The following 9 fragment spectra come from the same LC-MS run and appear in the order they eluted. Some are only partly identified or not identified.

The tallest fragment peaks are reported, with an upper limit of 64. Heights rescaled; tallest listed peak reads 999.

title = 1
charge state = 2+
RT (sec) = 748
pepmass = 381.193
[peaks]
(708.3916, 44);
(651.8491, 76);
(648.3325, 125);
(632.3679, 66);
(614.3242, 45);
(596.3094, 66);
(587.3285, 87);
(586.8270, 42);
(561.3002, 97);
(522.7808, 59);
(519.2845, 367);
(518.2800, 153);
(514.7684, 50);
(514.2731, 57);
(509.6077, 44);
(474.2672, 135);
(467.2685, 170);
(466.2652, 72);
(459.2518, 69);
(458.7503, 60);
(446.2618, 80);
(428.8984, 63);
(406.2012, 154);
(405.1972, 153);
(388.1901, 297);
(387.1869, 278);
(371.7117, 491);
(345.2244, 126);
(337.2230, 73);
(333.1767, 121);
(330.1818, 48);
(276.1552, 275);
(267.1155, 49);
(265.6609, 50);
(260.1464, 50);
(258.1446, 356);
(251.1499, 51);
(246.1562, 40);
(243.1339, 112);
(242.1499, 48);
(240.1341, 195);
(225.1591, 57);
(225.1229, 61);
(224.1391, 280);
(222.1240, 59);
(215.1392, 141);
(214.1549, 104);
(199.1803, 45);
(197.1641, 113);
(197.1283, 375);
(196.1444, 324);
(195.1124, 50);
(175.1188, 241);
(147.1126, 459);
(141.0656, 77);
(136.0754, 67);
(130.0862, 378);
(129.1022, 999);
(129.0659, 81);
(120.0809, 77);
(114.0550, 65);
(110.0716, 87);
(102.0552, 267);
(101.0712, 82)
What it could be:
#1 [Acetyl]-ASSEVAR - probable
Mods: acetylation on the N-terminus; Intensity explained: 12%
Peak assignments:
E immonium 102.0552
b1 114.0550
y1 175.1188
y2 246.1562
y3 345.2244
y4 474.2672
y5 561.3002
y6 648.3325

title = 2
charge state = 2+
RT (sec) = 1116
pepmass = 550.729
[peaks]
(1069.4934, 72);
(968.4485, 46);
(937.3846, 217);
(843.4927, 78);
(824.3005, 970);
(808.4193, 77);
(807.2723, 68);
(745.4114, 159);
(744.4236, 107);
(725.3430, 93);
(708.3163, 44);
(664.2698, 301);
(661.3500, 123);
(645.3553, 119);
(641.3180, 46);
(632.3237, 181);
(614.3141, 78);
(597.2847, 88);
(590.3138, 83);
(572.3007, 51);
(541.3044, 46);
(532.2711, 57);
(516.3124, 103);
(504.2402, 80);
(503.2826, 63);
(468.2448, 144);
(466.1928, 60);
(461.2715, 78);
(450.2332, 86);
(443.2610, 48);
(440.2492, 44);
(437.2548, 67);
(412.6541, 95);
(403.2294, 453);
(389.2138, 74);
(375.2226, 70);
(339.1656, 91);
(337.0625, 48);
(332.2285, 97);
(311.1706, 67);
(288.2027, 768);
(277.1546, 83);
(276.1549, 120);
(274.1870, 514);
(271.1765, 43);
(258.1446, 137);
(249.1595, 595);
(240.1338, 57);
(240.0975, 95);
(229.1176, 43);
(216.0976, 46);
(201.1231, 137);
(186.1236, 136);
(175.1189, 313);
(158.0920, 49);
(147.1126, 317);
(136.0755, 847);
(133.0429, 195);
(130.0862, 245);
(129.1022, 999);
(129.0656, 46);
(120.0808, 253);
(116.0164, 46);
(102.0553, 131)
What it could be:
#1 YLC[Carbamidomethyl]C[Carbamidomethyl]DDVR - confident
Mods: carbamidomethylation on C3 and carbamidomethylation on C4; Intensity explained: 40%
Peak assignments:
C(cam) immonium 133.0429
Y immonium 136.0755
y1-NH3 158.0920
y1 175.1189
a2 249.1595
y2 274.1870
b2 277.1546
y3 389.2138
y6 2+ 412.6541
y4 504.2402
y5 664.2698
y6-NH3 807.2723
y6 824.3005
y7 937.3846

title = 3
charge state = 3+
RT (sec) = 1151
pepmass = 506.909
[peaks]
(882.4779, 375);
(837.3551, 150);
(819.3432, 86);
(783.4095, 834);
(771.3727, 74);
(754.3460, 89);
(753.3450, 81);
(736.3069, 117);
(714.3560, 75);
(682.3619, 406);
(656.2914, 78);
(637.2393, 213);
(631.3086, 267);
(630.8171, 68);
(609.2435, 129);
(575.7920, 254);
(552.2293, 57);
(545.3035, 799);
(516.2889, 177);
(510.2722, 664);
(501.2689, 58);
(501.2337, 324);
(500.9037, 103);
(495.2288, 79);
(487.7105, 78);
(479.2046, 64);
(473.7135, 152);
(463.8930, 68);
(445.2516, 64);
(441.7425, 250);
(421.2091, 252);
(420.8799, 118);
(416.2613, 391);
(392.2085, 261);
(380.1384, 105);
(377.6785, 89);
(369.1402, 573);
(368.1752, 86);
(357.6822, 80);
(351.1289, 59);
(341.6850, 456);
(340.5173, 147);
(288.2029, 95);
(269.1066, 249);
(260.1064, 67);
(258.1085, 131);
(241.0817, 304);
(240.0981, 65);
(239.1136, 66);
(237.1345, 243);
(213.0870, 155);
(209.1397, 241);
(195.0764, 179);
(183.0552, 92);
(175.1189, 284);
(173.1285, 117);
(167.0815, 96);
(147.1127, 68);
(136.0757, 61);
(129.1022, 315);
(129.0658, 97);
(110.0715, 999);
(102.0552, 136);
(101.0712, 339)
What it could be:
#1 [Gln->pyro-Glu]-QEQMHVTHEQIR - confident
Mods: cyclisation to pyroglutamate on the N-terminus; Intensity explained: 79%
Peak assignments:
Q immonium 101.0712
E immonium 102.0552
H immonium 110.0715
y1 175.1189
int HV-CO 209.1397
a2 213.0870
int HV 237.1345
int TH 239.1136
int EQ-H2O 240.0981
b2 241.0817
int EQ 258.1085
int QM 260.1064
int MH 269.1066
y2 288.2029
y5 2+ 341.6850
b3-H2O 351.1289
int MHV 368.1752
b3 369.1402
y6 2+ 392.2085
y3 416.2613
y7 2+ 441.7425
b8 2+ 487.7105
parent-H2O 3+ 500.9037
parent-NH3 3+ 501.2337
y8-H2O 2+ 501.2689
y8 2+ 510.2722
y4 545.3035
b9 2+ 552.2293
y9 2+ 575.7920
a5 609.2435
y10-H2O 2+ 630.8171
y10-NH3 2+ 631.3086
b5 637.2393
y5 682.3619
b6 736.3069
y6 783.4095
b7-H2O 819.3432
b7 837.3551
y7 882.4779

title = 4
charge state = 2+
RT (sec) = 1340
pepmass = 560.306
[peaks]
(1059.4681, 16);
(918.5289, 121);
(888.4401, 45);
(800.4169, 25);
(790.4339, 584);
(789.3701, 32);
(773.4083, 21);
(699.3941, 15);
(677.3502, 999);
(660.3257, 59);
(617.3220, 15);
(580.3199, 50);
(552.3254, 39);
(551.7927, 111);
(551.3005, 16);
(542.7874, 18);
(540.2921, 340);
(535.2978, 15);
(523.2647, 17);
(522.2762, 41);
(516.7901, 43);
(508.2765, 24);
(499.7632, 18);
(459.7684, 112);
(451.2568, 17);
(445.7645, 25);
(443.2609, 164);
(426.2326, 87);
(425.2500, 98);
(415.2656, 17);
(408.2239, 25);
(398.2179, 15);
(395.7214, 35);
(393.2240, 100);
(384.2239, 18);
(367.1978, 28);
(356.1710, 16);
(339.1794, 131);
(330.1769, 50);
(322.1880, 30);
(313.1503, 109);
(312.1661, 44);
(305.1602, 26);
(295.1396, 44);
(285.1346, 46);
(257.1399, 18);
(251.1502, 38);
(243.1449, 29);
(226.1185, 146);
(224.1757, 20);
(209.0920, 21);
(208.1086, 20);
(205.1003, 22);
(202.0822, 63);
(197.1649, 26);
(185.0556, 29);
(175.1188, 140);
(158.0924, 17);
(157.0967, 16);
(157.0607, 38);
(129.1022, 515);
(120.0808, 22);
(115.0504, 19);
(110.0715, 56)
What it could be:
#1 SNKLHFAFR - confident
Mods: none; Intensity explained: 76%
Peak assignments:
H immonium 110.0715
F immonium 120.0808
y1-NH3 158.0924
y1 175.1188
b2-NH3 185.0556
b2 202.0822
int NK 243.1449
int LH 251.1502
int HF-CO 257.1399
int HF 285.1346
y2-NH3 305.1602
b3-H2O 312.1661
b3-NH3 313.1503
y2 322.1880
b3 330.1769
y5 2+ 339.1794
int HFA 356.1710
y3 393.2240
y6 2+ 395.7214
int LHF 398.2179
a4 415.2656
b4-H2O 425.2500
b4-NH3 426.2326
b4 443.2609
y7-NH3 2+ 451.2568
y7 2+ 459.7684
y8-NH3 2+ 508.2765
y8 2+ 516.7901
y4-NH3 523.2647
y4 540.2921
parent-H2O 2+ 551.3005
parent-NH3 2+ 551.7927
a5 552.3254
b5 580.3199
y5-NH3 660.3257
y5 677.3502
y6-NH3 773.4083
y6 790.4339
y7 918.5289

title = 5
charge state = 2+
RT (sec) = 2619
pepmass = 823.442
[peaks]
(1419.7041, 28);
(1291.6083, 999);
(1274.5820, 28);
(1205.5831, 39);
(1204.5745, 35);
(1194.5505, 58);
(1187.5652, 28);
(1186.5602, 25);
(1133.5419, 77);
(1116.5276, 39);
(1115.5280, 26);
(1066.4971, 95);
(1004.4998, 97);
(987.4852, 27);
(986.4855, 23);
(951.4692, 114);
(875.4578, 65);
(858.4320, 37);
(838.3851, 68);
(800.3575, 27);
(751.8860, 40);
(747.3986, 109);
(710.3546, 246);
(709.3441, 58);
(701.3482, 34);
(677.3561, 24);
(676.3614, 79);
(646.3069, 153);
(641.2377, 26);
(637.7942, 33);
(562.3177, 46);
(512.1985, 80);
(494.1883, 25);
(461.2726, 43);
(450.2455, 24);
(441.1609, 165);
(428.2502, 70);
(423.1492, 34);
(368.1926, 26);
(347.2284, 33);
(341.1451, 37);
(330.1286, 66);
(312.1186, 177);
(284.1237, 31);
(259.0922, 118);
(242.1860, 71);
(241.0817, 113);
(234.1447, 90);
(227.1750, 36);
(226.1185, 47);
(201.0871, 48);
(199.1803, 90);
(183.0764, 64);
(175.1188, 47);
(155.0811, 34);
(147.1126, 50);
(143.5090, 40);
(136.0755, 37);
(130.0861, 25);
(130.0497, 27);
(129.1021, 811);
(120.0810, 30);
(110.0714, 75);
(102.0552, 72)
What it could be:
#1 LLKPQDLEMQFQR - confident
Mods: none; Intensity explained: 41%
Peak assignments:
E immonium 102.0552
F immonium 120.0810
y1 175.1188
a2 199.1803
b2 227.1750
int PQD 341.1451
y3 450.2455
y10-NH3 2+ 637.7942
y10 2+ 646.3069
y11-H2O 2+ 701.3482
y5 709.3441
y11 2+ 710.3546
y6 838.3851
y7 951.4692
y8 1066.4971
y9 1194.5505
y10-NH3 1274.5820
y10 1291.6083
y11 1419.7041

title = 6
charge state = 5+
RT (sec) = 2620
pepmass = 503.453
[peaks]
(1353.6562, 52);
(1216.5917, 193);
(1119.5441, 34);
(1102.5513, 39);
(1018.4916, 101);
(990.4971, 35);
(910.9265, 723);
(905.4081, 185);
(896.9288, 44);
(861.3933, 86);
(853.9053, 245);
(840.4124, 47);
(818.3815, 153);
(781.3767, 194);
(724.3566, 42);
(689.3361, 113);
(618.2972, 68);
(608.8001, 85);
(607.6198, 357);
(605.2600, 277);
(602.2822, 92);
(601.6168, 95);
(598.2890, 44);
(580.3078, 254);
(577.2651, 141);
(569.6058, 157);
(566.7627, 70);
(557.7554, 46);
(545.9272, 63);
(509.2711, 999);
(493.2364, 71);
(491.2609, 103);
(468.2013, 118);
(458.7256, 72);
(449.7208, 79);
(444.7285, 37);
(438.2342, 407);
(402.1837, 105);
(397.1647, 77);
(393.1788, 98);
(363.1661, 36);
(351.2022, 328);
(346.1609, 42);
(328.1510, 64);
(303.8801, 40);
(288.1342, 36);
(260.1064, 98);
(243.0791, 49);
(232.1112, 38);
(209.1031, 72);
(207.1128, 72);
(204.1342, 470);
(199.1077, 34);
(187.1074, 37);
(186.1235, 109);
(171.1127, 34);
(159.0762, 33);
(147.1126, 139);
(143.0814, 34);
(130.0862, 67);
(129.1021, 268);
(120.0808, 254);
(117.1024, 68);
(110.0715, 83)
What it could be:
#1 VC[Carbamidomethyl]HAHPTLSEAFREANLAASFGK - confident
Mods: carbamidomethylation on C2; Intensity explained: 79%
Peak assignments:
H immonium 110.0715
F immonium 120.0808
y1-H2O 129.1021
y1-NH3 130.0862
int AA 143.0814
y1 147.1126
int AS 159.0762
int PT-CO 171.1127
y2-H2O 186.1235
y2-NH3 187.1074
int PT 199.1077
y2 204.1342
int HA 209.1031
a2 232.1112
b2 260.1064
int HAH 346.1609
y3 351.2022
int ASFG 363.1661
b7-H2O 2+ 393.1788
b3 397.1647
b7 2+ 402.1837
y4 438.2342
b8-H2O 2+ 449.7208
b8 2+ 458.7256
b4 468.2013
y5-H2O 491.2609
b9-H2O 2+ 493.2364
y5 509.2711
b14 3+ 545.9272
b10-H2O 2+ 557.7554
b10 2+ 566.7627
b15 3+ 569.6058
a5 577.2651
y6 580.3078
b11 2+ 602.2822
b5 605.2600
b16 3+ 607.6198
b14 2+ 818.3815
b15 2+ 853.9053
b16 2+ 910.9265

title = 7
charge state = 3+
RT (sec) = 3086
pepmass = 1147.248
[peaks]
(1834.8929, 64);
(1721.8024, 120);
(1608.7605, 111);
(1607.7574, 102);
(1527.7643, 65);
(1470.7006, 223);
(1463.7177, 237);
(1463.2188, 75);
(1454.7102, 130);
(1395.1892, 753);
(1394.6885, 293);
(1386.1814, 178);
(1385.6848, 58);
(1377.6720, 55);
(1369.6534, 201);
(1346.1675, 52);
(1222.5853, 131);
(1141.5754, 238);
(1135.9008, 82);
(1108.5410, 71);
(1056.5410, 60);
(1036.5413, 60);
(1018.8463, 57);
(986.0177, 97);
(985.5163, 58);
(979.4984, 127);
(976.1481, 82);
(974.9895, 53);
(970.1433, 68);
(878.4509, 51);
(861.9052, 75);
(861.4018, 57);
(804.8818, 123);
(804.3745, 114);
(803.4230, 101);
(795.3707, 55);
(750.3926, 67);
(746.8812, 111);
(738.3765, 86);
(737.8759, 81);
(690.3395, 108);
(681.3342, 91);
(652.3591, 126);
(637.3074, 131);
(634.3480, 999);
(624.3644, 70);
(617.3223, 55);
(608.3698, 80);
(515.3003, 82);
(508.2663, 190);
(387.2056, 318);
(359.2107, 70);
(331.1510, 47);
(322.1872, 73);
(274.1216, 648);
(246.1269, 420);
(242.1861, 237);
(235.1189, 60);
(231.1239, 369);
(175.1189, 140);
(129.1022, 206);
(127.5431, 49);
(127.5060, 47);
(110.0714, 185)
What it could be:
#1 C[Carbamidomethyl]IIKHPNGTQETILLNHTFNETQIEWFR - confident
Mods: carbamidomethylation on C1; Intensity explained: 83%
Peak assignments:
H immonium 110.0714
y1 175.1189
int HP 235.1189
int IK 242.1861
a2 246.1269
b2 274.1216
y2 322.1872
a3 359.2107
b3 387.2056
y3 508.2663
b4 515.3003
a5 624.3644
b5-H2O 634.3480
y4 637.3074
b5 652.3591
b12-H2O 2+ 681.3342
b12 2+ 690.3395
b13-H2O 2+ 737.8759
b13-H2O 2+ M+1 738.3765
b13 2+ 746.8812
y5 750.3926
y12-H2O 2+ 795.3707
b14 2+ 803.4230
y13 2+ 861.4018
y13 2+ M+1 861.9052
y6 878.4509
y7 979.4984
b17 2+ 985.5163
b17 2+ M+1 986.0177
y8 1108.5410
parent-NH3 3+ 1141.5754
y9 1222.5853
y22 2+ 1346.1675
y10 1369.6534
y23-H2O 2+ 1385.6848
y23-NH3 2+ 1386.1814
y23 2+ 1394.6885
y23 2+ M+1 1395.1892
y24-NH3 2+ 1454.7102
y24 2+ 1463.2188
y24 2+ M+1 1463.7177
y11 1470.7006
y12 1607.7574
y12 M+1 1608.7605
y13 1721.8024
y14 1834.8929

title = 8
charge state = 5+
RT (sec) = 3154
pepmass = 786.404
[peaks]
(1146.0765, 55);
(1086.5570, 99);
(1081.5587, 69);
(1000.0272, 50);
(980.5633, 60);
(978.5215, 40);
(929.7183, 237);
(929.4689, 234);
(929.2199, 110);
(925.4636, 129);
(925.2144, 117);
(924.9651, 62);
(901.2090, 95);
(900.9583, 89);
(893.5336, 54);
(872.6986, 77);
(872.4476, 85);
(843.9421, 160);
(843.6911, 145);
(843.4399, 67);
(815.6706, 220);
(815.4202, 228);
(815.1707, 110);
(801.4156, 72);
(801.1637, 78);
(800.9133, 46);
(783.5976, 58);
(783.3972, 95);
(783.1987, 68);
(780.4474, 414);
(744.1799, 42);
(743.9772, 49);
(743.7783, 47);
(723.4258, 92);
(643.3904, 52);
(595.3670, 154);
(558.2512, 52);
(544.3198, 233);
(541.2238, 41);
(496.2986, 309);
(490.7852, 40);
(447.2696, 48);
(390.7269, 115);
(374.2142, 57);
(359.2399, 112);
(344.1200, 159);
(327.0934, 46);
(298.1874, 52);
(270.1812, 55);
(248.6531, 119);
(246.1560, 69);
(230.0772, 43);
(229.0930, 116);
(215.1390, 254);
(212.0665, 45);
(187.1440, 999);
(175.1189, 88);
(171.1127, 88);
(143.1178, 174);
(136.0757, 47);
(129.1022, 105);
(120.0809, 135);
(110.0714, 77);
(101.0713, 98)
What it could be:
#1 TLNNDLGPNWRDKLEYFEERPFAAASIGQVHLAR - probable
Mods: none; Intensity explained: 56%
Peak assignments:
Q immonium 101.0713
H immonium 110.0714
F immonium 120.0809
Y immonium 136.0757
int LG-CO 143.1178
int LG 171.1127
y1 175.1189
a2 187.1440
b2 215.1390
int NN 229.0930
int ND 230.0772
y2 246.1560
y4 2+ 248.6531
y5 2+ 298.1874
int NND 344.1200
y3 359.2399
y7 2+ 390.7269
y8 2+ 447.2696
y9 2+ 490.7852
y4 496.2986
b5-NH3 541.2238
b5 558.2512
y5 595.3670
y6 723.4258
y7 780.4474
y8 893.5336
y9 980.5633
y18 2+ 1000.0272
y19 2+ 1081.5587
y28 3+ 1086.5570
y20 2+ 1146.0765

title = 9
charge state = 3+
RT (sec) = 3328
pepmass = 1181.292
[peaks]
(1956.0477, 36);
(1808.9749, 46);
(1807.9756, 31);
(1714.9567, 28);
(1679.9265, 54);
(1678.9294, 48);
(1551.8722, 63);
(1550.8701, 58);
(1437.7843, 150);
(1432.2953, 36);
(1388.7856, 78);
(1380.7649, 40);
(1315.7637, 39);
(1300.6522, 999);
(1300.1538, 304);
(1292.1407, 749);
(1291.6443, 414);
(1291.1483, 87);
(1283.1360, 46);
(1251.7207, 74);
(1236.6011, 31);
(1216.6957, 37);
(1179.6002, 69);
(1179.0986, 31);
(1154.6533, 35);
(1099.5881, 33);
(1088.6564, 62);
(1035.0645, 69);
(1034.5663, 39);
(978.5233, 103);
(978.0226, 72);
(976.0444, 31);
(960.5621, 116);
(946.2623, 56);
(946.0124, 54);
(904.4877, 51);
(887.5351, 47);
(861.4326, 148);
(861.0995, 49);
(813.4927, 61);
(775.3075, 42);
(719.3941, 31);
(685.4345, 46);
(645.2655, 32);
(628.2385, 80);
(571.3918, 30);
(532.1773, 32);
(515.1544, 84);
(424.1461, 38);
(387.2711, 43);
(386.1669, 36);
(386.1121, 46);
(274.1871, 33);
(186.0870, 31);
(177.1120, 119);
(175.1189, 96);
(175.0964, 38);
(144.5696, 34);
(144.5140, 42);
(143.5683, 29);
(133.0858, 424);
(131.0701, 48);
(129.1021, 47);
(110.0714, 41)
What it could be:
#1 ANAEYMSPSGKVPFIHVGNQVVSELGPIVQFVK - possible
Peak assignments:
H immonium 110.0714
y1-H2O 129.1021
b2 186.0870
b4 386.1669
y7-NH3 813.4927
y8 887.5351
y11 1216.6957
y12 1315.7637

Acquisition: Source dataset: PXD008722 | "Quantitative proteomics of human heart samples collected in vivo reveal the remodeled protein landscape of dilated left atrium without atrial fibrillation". Sampled organism(s): Homo sapiens. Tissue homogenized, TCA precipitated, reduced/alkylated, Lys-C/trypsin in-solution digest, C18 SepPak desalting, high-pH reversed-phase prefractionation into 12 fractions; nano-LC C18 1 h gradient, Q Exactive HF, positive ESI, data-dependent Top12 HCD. Recorded for this sample: material: right atrium biopsy; clinical group: mitral valve regurgitation; fraction: 5. enzyme=trypsin. Fragmentation type: HCD.